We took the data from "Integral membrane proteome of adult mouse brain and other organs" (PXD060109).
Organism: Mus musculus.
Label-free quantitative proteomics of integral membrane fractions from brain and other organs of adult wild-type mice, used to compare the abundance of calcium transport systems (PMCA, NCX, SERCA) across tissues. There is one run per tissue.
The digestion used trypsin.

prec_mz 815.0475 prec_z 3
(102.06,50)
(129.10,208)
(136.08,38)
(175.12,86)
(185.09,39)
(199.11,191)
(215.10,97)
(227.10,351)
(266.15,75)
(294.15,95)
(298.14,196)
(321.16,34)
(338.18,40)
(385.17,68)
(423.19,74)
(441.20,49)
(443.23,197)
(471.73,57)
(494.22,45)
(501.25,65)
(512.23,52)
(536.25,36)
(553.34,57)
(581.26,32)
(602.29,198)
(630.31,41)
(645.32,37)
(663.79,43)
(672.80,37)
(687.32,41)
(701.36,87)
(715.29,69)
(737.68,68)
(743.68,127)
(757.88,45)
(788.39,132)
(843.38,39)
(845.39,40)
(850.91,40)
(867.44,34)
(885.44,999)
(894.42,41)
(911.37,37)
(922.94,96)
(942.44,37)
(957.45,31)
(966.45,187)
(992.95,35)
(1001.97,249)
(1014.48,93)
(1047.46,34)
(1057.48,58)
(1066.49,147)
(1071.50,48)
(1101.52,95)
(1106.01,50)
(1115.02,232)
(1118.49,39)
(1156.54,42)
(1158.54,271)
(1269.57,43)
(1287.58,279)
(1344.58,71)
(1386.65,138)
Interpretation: (+42.01)-ATPEASGSGEKVEGSEPSVTYYR
Reliability: secure
Monoisotopic mass: 2442.1187 Da
Source protein: Cytochrome b5 type B (Cyb5b, Q9CQX2)
Species: Mus musculus
Measured neutral mass: 2442.121 Da
Order taken from the database: A1-T2, G9-E10
Fragment annotation: 885.44 = y7; 227.10 = int PE; 1287.58 = y11; 1158.54 = y10; 1001.97 = y19++; 1115.02 = y21++; 602.29 = y4; 443.23 = y7++; 298.14 = int PEA; 199.11 = int TP; 966.45 = y18++; 1066.49 = y20++; 1386.65 = y12; 788.39 = y6; 743.68 = y21+++; 215.10 = b2; 922.94 = y17++; 294.15 = b3-H2O; 1101.52 = y9; 1014.48 = y8; 701.36 = y5; 175.12 = y1; 423.19 = b4-H2O; 385.17 = int PEAS; 501.25 = y3; 1057.48 = b11; 512.23 = b5; 102.06 = imm. E; 1106.01 = y21-H2O++; 441.20 = b4; 757.88 = y13++; 494.22 = b5-H2O; 1269.57 = y11-H2O; 1156.54 = b12; 894.42 = y16++; 338.18 = y2; 850.91 = y15++; 185.09 = int PS; 136.08 = imm. Y; 911.37 = b10-H2O; 321.16 = y2-NH3; 867.44 = y7-H2O; 581.26 = b6-H2O; 957.45 = y18-H2O++